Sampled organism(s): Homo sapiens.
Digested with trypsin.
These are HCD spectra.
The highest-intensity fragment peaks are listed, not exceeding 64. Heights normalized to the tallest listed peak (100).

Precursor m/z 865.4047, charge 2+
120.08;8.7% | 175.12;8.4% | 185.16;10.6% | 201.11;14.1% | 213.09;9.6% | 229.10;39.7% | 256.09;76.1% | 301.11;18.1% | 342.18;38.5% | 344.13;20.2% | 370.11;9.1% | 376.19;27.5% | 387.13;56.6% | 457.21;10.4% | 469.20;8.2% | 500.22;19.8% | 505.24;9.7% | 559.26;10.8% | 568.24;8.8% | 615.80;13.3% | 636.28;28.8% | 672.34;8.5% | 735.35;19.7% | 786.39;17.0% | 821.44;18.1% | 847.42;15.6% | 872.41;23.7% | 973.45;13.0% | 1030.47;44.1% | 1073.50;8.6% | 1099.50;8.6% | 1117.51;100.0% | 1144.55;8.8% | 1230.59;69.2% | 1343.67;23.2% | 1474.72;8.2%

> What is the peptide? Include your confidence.
* [+43.0058]-DPMLLSGTHVMEGSGR | 99%

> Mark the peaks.
| m/z | ion |
|---|---|
| 1117.51 | y11 |
| 256.09 | b2 |
| 1230.59 | y12 |
| 387.13 | b3 |
| 1030.47 | y10 |
| 229.10 | internal PM |
| 342.18 | internal PML |
| 636.28 | y6 |
| 376.19 | y4 |
| 872.41 | y8 |
| 1343.67 | y13 |
| 500.22 | b4 |
| 735.35 | y7 |
| 786.39 | y15 2+ |
| 201.11 | internal PM-CO |
| 615.80 | y12 2+ |
| 973.45 | y9 |
| 559.26 | y11 2+ |
| 505.24 | y5 |
| 1099.50 | y11-H2O |
| 672.34 | y13 2+ |
| 175.12 | y1 |
| 1474.72 | y14 |

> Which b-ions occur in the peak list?
b2, b3 and b4.

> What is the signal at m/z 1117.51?
m/z 1117.51 represents y11, namely the last 11 residues (SGTHVMEGSGR), charge 1+.